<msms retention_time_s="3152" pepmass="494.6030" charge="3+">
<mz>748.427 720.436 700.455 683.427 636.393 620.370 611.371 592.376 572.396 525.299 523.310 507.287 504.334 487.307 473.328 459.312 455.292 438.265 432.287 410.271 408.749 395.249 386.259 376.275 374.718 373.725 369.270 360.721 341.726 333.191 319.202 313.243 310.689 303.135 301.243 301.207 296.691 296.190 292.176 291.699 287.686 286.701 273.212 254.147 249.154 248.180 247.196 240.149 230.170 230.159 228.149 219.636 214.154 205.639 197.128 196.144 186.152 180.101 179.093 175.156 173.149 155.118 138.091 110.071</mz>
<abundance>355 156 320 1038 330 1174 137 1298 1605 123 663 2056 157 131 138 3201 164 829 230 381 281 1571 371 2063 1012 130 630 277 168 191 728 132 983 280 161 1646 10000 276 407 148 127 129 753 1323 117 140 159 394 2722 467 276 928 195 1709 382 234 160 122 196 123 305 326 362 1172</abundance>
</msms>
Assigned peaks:
376.275,y1+ +K[TMT6plex]
523.310,y2+ +M[Oxidation]
636.393,y3+ +I
301.207,b1+ +[TMT6plex]-A
438.265,b2+ +H
219.636,b2++
303.135,b3++ +S[Phospho]
459.312,y2-CH4SO+
572.396,y3-CH4SO+
700.455,y4-CH4SO+
507.287,b3-H3PO4+
254.147,b3-H3PO4++
620.370,b4-H3PO4+
310.689,b4-H3PO4++
748.427,b5-H3PO4+
374.718,b5-H3PO4++
273.212,a1+
410.271,a2+
110.071,immonium H
230.170,intact tag
Ranked matches: {"[TMT6plex]-AHS[Phospho]IQIM[Oxidation]K[TMT6plex]": "99%"}
Modifications: a TMT 6/10/11-plex tag on the N-terminus, phosphorylation on S3, oxidation on M7 and a TMT 6/10/11-plex tag on K8; Theoretical neutral mass: 1480.7879 Da; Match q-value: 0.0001; Organism: Homo sapiens; Order not shown by the fragments: I4-Q5

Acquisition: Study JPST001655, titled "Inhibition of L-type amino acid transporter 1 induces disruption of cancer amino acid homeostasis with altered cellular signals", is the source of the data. Species: Homo sapiens. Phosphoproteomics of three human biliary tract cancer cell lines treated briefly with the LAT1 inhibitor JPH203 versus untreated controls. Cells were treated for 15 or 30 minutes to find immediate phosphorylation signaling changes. The sample: material: biliary tract cancer cells; strain: KKU-100; time: 15 min; extract: Fe(III)-IMAC phosphopeptide enrichment. The protein sample was treated with trypsin for digestion. Measured on Q Exactive.